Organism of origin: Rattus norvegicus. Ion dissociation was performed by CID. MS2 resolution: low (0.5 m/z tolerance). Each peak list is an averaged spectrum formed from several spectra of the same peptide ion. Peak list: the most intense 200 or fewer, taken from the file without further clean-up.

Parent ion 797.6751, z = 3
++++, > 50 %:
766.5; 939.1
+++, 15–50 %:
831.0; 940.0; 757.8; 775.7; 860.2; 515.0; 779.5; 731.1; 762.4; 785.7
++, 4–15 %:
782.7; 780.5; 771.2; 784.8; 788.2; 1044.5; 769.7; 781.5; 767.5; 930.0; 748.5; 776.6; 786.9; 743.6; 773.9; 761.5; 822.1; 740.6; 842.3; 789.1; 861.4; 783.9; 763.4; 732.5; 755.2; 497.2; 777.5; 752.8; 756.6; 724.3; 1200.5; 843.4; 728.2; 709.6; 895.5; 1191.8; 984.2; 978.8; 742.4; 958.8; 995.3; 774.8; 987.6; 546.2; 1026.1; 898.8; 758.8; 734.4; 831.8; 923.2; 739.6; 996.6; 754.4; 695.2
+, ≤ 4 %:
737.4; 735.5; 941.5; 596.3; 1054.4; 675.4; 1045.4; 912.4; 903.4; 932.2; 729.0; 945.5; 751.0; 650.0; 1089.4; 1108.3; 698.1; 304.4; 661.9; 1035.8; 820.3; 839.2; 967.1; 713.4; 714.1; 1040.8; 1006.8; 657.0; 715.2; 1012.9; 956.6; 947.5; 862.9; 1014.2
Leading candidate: ADQSISEEPGWEEEEEELER [0.99]
Modified residues: none
Formula: C99H147N25O44
Explained intensity: 34%
Bond coverage: 7 of 19
Peaks accounted for:
546.2	y4
766.5	y12(2+)
831.0	y13(2+)
939.1	y15(2+)
515.0	b5
731.1	b7
860.2	b8
1014.2	b10
1200.5	b11
1044.5	b18(2+)